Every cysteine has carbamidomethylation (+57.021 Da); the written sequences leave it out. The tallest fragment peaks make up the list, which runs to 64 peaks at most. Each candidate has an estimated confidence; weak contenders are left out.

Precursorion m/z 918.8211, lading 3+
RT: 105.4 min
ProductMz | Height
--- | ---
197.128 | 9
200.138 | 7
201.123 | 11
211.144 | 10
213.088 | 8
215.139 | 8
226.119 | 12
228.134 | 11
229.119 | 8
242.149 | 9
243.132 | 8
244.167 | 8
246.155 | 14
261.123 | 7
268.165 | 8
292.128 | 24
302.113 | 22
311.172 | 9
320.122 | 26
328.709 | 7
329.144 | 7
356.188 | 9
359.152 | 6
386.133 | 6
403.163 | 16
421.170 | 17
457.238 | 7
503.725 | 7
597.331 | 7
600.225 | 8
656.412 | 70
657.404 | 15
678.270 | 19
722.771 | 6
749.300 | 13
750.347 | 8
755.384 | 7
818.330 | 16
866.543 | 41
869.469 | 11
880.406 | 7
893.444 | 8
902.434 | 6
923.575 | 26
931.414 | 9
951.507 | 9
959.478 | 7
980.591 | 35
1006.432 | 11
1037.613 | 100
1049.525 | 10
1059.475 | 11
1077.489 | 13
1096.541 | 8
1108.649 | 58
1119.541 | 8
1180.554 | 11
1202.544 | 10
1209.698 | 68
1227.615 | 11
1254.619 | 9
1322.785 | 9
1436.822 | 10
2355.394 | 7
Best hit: (ac)-NYTQEASLGALQNLTAGGGPIPTLVAR (high)
Modified residues: acetylation on the N-terminus
Elemental formula: C120H196N34O40
Precursor error: +2.4 ppm
Share of listed intensity explained: 73%
Bonds covered: 16 of 26
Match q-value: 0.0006
From protein: Plakophilin-2 (Pkp2, Q9CQ73)
Protein's organism: Mus musculus
Neutral mass: 2753.441 Da
Residues whose order the peaks leave open: N1-Y2, Q4-E5, S7-G9, L11-Q12, P20-I21, P22-V25, A26-R27
Peak identities: 197.128 [int LT-H2O]; 200.138 [int NL-CO]; 201.123 [int SL]; 211.144 [int PI]; 215.139 [int LT]; 228.134 [int NL]; 242.149 [int LQ]; 246.155 [y2]; 268.165 [int GPI]; 292.128 [a2]; 302.113 [b2-H2O]; 320.122 [b2]; 328.709 [y6++]; 329.144 [int QEA]; 403.163 [b3-H2O]; 421.170 [b3]; 457.238 [int QNLT]; 656.412 [y6]; 678.270 [b5]; 749.300 [b6]; 818.330 [b7-H2O]; 866.543 [y8]; 923.575 [y9]; 931.414 [b8-H2O]; 980.591 [y10]; 1006.432 [b9]; 1037.613 [y11]; 1059.475 [b10-H2O]; 1077.489 [b10]; 1108.649 [y12]; 1209.698 [y13]; 1322.785 [y14]; 1436.822 [y15]

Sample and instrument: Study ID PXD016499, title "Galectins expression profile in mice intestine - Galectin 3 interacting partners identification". Sampled organism(s): Mus musculus. Proteins were subjected to digestion with trypsin. Fragmented by HCD.